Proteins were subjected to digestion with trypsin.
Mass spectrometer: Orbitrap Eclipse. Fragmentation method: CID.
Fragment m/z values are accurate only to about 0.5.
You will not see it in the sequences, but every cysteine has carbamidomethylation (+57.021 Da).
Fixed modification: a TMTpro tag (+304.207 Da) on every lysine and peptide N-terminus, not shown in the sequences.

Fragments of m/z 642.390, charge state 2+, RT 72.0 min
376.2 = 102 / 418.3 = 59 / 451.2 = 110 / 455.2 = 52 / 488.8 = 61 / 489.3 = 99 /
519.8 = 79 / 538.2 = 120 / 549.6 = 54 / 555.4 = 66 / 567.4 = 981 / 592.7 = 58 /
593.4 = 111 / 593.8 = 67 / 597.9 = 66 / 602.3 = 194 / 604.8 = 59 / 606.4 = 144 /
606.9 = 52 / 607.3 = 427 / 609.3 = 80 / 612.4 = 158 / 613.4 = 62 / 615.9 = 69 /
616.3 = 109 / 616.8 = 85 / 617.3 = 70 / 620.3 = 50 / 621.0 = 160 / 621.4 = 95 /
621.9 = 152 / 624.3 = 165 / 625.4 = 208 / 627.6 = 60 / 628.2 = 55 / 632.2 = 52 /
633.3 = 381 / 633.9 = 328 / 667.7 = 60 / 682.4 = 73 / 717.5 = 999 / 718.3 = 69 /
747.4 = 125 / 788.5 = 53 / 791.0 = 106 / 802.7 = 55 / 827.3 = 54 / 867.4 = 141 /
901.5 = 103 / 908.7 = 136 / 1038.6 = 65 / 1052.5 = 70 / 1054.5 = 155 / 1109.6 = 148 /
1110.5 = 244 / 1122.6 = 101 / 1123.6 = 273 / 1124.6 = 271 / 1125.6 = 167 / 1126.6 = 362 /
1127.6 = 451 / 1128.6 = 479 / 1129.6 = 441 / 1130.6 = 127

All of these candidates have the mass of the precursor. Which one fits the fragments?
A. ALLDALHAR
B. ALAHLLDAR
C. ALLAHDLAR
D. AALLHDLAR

Choice A (ALLDALHAR).

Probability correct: 99%
Peak identities: b(1) 376.2; b(2) 489.3; y(5) 567.4; b(3) 602.3; parent-H2O++ 633.3; y(6) 682.4; b(4) 717.5; b(4) M+1 718.3; b(5) 788.5; b(6) 901.5; y(8) 908.7; b(7) 1038.6; b(8) 1109.6